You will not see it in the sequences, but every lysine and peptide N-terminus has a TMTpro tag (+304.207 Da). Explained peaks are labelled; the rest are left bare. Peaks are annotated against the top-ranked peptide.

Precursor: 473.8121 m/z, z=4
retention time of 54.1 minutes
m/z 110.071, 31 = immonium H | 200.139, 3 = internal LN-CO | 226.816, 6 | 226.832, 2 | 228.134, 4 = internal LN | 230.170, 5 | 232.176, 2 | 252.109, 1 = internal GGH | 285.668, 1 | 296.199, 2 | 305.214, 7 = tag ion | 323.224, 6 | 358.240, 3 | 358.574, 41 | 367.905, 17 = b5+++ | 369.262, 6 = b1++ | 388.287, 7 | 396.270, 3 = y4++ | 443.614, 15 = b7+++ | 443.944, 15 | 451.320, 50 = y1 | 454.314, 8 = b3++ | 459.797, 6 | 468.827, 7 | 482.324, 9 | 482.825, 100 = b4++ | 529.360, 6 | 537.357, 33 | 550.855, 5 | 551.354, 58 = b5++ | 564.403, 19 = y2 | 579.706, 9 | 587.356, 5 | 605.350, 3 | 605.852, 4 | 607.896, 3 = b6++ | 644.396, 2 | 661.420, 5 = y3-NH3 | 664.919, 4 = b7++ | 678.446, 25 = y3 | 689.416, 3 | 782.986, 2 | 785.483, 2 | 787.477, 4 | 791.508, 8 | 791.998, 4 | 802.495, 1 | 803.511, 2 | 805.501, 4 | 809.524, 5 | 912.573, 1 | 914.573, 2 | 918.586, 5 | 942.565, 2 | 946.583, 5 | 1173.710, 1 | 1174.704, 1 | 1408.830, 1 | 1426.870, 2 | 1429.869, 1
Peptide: KLGGHLNIK, 99%
Chemical formula: C68[13C]21H153N17[15N]6O20; Calculated monoisotopic mass: 1891.2189 Da; Share of listed intensity explained: 61%; Backbone bonds with an ion: 7 of 8; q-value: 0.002; Observed mass: 1891.219 Da; Residues whose order the peaks leave open: L2-G3

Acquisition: Proteins were digested with trypsin. The measurements were made on Orbitrap Fusion Lumos.